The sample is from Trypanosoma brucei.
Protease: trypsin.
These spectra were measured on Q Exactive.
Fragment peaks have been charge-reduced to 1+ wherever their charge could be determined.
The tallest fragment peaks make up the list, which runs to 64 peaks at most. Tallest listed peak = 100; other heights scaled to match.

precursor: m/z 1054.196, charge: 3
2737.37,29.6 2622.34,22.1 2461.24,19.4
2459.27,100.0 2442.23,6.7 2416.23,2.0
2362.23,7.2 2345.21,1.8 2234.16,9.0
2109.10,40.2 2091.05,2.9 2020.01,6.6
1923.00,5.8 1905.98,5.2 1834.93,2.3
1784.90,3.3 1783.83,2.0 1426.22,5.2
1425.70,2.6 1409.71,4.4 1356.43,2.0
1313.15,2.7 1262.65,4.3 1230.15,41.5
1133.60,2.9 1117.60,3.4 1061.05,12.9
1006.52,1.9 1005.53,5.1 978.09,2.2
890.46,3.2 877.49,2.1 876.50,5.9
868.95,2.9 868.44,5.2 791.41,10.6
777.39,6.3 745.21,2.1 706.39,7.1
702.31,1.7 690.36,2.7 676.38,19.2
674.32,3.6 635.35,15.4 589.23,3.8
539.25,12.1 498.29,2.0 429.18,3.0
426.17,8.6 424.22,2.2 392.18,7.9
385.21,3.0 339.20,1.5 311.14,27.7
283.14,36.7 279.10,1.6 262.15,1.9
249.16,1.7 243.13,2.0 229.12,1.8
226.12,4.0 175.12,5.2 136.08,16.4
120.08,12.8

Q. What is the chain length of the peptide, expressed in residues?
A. Its length is 28 residues.

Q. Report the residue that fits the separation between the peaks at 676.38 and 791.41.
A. The spacing of 115.03 matches aspartate (D), whose residue mass is 115.03.

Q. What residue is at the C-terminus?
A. That is arginine (R).

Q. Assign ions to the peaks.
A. 175.12 y1; 676.38 y6; 791.41 y7; 1834.93 y17; 1905.98 y18; 2020.01 y19; 1061.05 y20++; 2234.16 y21; 1117.60 y21++; 2362.23 y22; 2459.27 y23; 1230.15 y23++; 2622.34 y24; 2737.37 y25; 311.14 b2; 424.22 b3; 539.25 b4; 702.31 b5; 1425.70 b12; 868.44 b15++; 2345.21 y22-NH3; 2442.23 y23-NH3; 283.14 a2; 674.32 a5; 226.12 int. PQ; 229.12 int. ID; 279.10 int. DY; 339.20 int. PQL; 392.18 int. YID; 120.08 imm F; 136.08 imm Y

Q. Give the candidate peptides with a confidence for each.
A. FYIDYPQLTNAVRPGGSIYVDDGVMTLR
Posterior probability: 0.99

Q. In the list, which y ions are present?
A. y1, y6, y7, y17, y18, y19, y20, y21, y22, y23, y24 and y25.

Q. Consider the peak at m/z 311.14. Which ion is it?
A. That's b2 at m/z 311.14, in other words the first 2 residues (FY), charge 1+.